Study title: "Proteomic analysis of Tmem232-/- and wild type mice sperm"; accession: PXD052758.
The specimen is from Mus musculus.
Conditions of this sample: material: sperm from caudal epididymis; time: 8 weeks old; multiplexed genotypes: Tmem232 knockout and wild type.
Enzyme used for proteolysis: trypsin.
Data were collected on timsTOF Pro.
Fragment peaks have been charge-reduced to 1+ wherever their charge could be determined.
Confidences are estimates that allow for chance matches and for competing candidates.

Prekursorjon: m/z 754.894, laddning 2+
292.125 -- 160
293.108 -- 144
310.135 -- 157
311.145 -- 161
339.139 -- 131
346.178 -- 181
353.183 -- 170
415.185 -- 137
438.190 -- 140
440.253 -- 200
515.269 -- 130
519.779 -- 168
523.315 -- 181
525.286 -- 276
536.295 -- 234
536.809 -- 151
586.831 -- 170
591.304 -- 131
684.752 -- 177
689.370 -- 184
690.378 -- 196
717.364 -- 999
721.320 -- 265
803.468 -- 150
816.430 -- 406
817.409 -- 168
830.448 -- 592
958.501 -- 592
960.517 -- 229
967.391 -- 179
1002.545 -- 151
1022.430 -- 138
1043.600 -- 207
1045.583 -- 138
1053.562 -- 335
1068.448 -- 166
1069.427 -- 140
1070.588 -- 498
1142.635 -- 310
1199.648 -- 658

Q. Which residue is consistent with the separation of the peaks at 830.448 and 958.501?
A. The gap is 128.053, which matches glutamine (Q), residue mass 128.059.

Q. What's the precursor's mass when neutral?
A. That works out to 1507.773 Da: (m/z − 1.00728) × 2.

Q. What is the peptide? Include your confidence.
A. NRYPSVLQLAGYQ (high)

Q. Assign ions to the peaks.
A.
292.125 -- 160 [y2-H2O]
293.108 -- 144 [y2-NH3]
310.135 -- 157 [y2]
311.145 -- 161 [n/a]
339.139 -- 131 [n/a]
346.178 -- 181 [n/a]
353.183 -- 170 [n/a]
415.185 -- 137 [n/a]
438.190 -- 140 [y4]
440.253 -- 200 [n/a]
515.269 -- 130 [n/a]
519.779 -- 168 [n/a]
523.315 -- 181 [n/a]
525.286 -- 276 [n/a]
536.295 -- 234 [b9++]
536.809 -- 151 [n/a]
586.831 -- 170 [n/a]
591.304 -- 131 [n/a]
684.752 -- 177 [n/a]
689.370 -- 184 [y12-NH3++]
690.378 -- 196 [n/a]
717.364 -- 999 [b6]
721.320 -- 265 [n/a]
803.468 -- 150 [n/a]
816.430 -- 406 [n/a]
817.409 -- 168 [n/a]
830.448 -- 592 [b7]
958.501 -- 592 [b8]
960.517 -- 229 [y9-H2O]
967.391 -- 179 [n/a]
1002.545 -- 151 [n/a]
1022.430 -- 138 [n/a]
1043.600 -- 207 [n/a]
1045.583 -- 138 [n/a]
1053.562 -- 335 [b9-H2O]
1068.448 -- 166 [n/a]
1069.427 -- 140 [n/a]
1070.588 -- 498 [n/a]
1142.635 -- 310 [b10]
1199.648 -- 658 [b11]